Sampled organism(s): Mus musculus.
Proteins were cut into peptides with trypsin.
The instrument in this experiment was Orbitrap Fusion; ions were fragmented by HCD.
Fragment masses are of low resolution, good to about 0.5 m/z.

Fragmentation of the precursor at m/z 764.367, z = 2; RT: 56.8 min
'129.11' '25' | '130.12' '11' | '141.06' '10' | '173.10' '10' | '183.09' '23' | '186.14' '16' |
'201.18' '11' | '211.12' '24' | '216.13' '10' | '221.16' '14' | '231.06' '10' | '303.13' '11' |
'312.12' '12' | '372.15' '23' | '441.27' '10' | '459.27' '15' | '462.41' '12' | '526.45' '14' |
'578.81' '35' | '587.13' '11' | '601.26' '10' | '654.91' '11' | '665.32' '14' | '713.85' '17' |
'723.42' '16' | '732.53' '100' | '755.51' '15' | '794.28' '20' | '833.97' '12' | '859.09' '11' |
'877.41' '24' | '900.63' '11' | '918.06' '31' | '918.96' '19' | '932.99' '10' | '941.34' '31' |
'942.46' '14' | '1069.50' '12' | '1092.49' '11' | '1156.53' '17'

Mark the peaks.
  303.13 y2 +RK
  665.32 y5 +M[Oxidation]QS
  794.28 y6 +E
  941.34 y7 +F
  1069.50 y8 +Q
  1156.53 y9 +S
  578.81 y9^2
  372.15 b3 +[Gln->pyro-Glu]-QFL
  459.27 b4 +S
  587.13 b5 +Q
  129.11 y1-H2O
  462.41 y7-H2O^2
  441.27 b4-H2O
  231.06 a2
  755.51 prec-H2O^2
  942.46 y7 M+1

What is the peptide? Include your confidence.
[Gln->pyro-Glu]-QFLSQFEM[Oxidation]QSRK [0.99]